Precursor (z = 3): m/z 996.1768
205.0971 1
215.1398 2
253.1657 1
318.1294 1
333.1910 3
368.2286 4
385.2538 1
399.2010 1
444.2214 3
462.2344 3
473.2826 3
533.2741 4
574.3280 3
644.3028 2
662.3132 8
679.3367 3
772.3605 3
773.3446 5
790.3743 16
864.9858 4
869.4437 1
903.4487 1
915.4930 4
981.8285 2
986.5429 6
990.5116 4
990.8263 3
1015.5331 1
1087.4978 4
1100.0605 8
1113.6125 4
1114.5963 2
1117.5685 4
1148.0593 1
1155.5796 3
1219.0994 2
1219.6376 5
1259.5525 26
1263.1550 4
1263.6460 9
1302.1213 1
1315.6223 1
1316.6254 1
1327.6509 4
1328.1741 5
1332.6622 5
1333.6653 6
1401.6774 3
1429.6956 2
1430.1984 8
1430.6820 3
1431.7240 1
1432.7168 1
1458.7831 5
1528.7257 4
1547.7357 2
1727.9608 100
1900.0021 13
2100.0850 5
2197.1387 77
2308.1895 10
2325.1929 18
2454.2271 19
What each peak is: 385.2538 y3; 1113.6125 y10; 1458.7831 y13; 1727.9608 y15; 1900.0021 y17; 2100.0850 y19; 2197.1387 y20; 2325.1929 y21; 2454.2271 y22; 1263.1550 y23 2+; 1327.6509 y24 2+; 1429.6956 y26 2+; 333.1910 b3; 462.2344 b4; 533.2741 b5; 662.3132 b6; 790.3743 b7; 444.2214 b8 2+; 1087.4978 b10; 1259.5525 b12; 1528.7257 b14; 368.2286 y3-NH3; 2308.1895 y21-NH3; 1219.0994 y22-NH3 2+; 644.3028 b6-H2O; 772.3605 b7-H2O; 773.3446 b7-NH3; 990.5116 precursor-NH3 3+; 205.0971 internal GF; 215.1398 internal TI; 1263.6460 y23 2+ M+1
Possible peptides:
1. KGFEAEQPAEGDIRPFTPQATISMPLR - 0.90
Chemical formula: C132H208N36O41S
Theoretical neutral mass: 2985.5018 Da
Mass error: +2.3 ppm
Share of listed intensity explained: 80%
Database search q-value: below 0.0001
Source protein: Nucleoporin Nup159/Nup146 N-terminal domain-containing protein (SMACR_04904, A0A8S8ZPS7)
Residues: 84-110
Species: Sordaria macrospora
Precursor neutral mass: 2985.509 Da
Residues whose order the peaks leave open: G2-F3, A9-E10, G11-D12, I13-R14, P15-T17, P18-M24, P25-R27

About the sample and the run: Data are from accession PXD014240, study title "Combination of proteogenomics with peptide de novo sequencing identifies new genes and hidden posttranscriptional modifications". The material is from Sordaria macrospora. Sample conditions: strain: R19027 (wild type); genotype: wild type; genome: PRJNA391581; material: mycelium; time: 7 days; medium: BMM liquid medium; method: trypsin digestion, pH 8. Protein digestion was performed with trypsin.